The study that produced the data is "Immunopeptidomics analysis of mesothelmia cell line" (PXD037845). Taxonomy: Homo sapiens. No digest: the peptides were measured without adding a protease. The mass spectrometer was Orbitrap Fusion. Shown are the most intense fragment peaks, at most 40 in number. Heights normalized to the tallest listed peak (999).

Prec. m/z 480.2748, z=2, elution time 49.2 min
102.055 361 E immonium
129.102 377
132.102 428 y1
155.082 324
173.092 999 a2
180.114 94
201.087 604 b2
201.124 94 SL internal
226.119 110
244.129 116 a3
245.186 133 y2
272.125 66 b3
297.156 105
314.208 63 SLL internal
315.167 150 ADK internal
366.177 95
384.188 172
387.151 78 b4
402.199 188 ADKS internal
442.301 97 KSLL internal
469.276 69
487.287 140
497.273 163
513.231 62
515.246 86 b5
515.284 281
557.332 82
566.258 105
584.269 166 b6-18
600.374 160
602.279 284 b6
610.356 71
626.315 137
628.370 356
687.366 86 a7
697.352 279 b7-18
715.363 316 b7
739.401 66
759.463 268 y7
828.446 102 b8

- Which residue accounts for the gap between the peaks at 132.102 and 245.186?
  The difference is 113.084, which corresponds to leucine or isoleucine (L/I), residue mass 113.084.

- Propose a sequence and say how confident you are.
  1) AEADKSLLI [almost certain]